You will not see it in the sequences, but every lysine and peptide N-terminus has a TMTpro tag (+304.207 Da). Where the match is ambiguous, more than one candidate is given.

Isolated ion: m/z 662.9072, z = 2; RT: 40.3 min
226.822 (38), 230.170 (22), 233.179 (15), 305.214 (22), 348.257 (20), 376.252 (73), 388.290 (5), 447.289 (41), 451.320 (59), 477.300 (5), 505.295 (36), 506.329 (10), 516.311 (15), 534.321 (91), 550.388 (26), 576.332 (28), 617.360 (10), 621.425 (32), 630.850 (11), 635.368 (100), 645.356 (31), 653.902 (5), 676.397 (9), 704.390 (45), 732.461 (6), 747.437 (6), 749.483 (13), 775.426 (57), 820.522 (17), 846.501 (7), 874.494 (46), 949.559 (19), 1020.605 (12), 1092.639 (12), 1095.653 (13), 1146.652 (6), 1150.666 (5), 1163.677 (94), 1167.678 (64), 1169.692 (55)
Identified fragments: 451.320 -> y1 +K, 550.388 -> y2 +V, 621.425 -> y3 +A, 749.483 -> y4 +Q, 820.522 -> y5 +A, 949.559 -> y6 +E, 376.252 -> b1 +A, 505.295 -> b2 +E, 576.332 -> b3 +A, 704.390 -> b4 +Q, 775.426 -> b5 +A, 874.494 -> b6 +V, 732.461 -> y4-17, 348.257 -> a1, 477.300 -> a2, 676.397 -> a4, 747.437 -> a5, 846.501 -> a6, 653.902 -> p-18^2+, 305.214 -> whole tag
What it could be:
#1 AEAQAVK	0.99
Mods: only the fixed ones
Theoretical neutral mass: 1323.8007 Da
Share of listed intensity explained: 45%
Bond coverage: 6 of 6
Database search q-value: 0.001
Neutral mass: 1323.800 Da

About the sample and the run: Proteolysis: trypsin. The measurements were made on Orbitrap Fusion Lumos.